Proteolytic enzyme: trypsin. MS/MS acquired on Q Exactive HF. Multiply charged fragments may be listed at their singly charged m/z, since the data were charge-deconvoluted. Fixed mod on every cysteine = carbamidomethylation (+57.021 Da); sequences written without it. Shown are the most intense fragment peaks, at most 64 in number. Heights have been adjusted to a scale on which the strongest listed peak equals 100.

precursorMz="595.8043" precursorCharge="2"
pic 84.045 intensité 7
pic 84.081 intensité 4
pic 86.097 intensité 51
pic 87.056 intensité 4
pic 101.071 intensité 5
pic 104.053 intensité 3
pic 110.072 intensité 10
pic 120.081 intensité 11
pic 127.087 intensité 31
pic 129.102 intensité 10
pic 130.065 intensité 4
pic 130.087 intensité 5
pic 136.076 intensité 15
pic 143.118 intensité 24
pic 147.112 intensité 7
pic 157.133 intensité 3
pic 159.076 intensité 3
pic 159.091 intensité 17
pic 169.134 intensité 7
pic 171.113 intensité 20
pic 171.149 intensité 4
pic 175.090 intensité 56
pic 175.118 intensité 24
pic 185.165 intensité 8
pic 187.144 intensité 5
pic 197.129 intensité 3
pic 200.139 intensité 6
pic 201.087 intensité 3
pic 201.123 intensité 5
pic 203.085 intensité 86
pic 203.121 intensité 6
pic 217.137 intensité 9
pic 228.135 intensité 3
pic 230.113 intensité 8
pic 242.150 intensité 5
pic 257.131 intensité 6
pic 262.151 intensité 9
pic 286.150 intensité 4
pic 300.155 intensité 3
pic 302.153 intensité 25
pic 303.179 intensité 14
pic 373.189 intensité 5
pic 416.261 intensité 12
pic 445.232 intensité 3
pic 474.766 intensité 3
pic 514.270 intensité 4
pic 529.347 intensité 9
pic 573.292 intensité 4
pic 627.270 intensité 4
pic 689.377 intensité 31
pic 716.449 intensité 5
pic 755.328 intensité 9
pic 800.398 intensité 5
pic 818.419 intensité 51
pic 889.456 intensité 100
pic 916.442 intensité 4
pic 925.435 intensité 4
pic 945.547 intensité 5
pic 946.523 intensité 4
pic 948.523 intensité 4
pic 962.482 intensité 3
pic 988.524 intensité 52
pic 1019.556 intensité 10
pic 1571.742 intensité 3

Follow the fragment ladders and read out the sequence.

The precursor is at m/z 595.8043, its charge is 2+, and its neutral mass is 1189.594 Da.

Starting from water plus a proton (19.018), the y series reads from the C-terminus:
y1 175.118: +156.100 = R
y2 303.179: +128.061 = Q
y3 416.261: +113.082 = L/I
y4 529.347: +113.086 = L/I
y5 689.377: +160.030 = C(+57.02)
y6 818.419: +129.042 = E
y7 889.456: +71.037 = A
y8 988.524: +99.068 = V
From the end of the y ladder to the whole peptide (MH+): 202.08 = tentatively A + M, or D + S, or T + T, order unknown

The b series is read from the N-terminus and starts from a proton (1.007):
b2 203.085: +202.078 = tentatively A + M, or D + S, or T + T, order unknown
b3 302.153: +99.068 = V
b4 373.189: +71.036 = A

These singly charged ions give only part of the sequence: (202.078 Da)VAECLLQR. Read L as L or I.

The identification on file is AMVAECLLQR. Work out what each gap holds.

AM weighs 202.078, for the gap of 202.078.
The peptide's calculated mass is 1189.595 Da.

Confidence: secure
Fragment assignments: [(175.118, "y1"), (303.179, "y2"), (416.261, "y3"), (529.347, "y4"), (689.377, "y5"), (818.419, "y6"), (889.456, "y7"), (445.232, "y7++"), (988.524, "y8"), (203.085, "b2"), (302.153, "b3"), (373.189, "b4"), (286.150, "y2-NH3"), (175.090, "a2"), (143.118, "internal-VA-CO"), (171.113, "internal-VA"), (201.087, "internal-AE"), (242.150, "internal-LQ"), (300.155, "internal-VAE"), (84.045, "imm. E-H2O"), (86.097, "imm. L/I"), (101.071, "imm. Q"), (104.053, "imm. M")]